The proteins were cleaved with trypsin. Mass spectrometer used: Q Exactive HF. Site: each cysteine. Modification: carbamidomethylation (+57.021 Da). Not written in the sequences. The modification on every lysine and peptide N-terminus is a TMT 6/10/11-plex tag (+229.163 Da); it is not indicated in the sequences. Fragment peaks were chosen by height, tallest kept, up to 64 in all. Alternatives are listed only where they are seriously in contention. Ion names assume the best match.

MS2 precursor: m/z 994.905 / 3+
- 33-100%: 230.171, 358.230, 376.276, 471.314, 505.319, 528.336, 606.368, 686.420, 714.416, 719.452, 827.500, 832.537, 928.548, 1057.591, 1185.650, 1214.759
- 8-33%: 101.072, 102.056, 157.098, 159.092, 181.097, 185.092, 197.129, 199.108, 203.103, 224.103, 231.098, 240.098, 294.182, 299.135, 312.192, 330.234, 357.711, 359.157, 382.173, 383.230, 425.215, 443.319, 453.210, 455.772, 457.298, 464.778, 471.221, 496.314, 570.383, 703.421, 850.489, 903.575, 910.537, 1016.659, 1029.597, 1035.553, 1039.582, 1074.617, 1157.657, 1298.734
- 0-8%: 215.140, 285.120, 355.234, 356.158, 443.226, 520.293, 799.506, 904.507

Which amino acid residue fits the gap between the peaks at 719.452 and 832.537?
Peak-to-peak difference 113.085; matches leucine or isoleucine (L/I), residue mass 113.084.

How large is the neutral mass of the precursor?
Multiplying (m/z − 1.00728) by 3 gives a neutral mass of 2981.693 Da.

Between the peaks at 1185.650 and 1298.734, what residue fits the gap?
A residue mass of 113.084, that of leucine or isoleucine (L/I), matches the observed gap of 113.084.

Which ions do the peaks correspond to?
376.28 -> y1; 505.32 -> y2; 606.37 -> y3; 719.45 -> y4; 832.54 -> y5; 903.58 -> y6; 1016.66 -> y7; 1214.76 -> y9; 358.23 -> b1; 471.31 -> b2; 528.34 -> b3; 714.42 -> b4; 827.50 -> b5; 928.55 -> b6; 1057.59 -> b7; 1185.65 -> b8; 1298.73 -> b9; 910.54 -> b6-H2O; 1039.58 -> b7-H2O; 330.23 -> a1; 443.32 -> a2; 686.42 -> a4; 799.51 -> a5; 1029.60 -> a7; 1157.66 -> a8; 157.10 -> int. PS-CO; 181.10 -> int. PT-H2O; 185.09 -> int. PS; 197.13 -> int. LT-H2O; 199.11 -> int. PT; 203.10 -> int. TE-CO; 215.14 -> int. LT; 231.10 -> int. TE; 294.18 -> int. PTL-H2O; 299.14 -> int. PSGG; 312.19 -> int. PTL; 359.16 -> int. TEQ; 383.23 -> int. APTL; 471.22 -> int. PSGGTA; 496.31 -> int. PTLAL; 101.07 -> imm Q; 102.06 -> imm E; 159.09 -> imm W; 230.17 -> whole tag

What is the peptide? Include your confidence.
{"QIGWLTEQLPSGGTAPTLALLTEK": "99%"}

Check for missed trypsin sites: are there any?
None were missed.

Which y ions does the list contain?
y1, y2, y3, y4, y5, y6, y7 and y9.

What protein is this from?
Alpha-1-syntrophin (Snta1, Q61234), residues 290 to 313.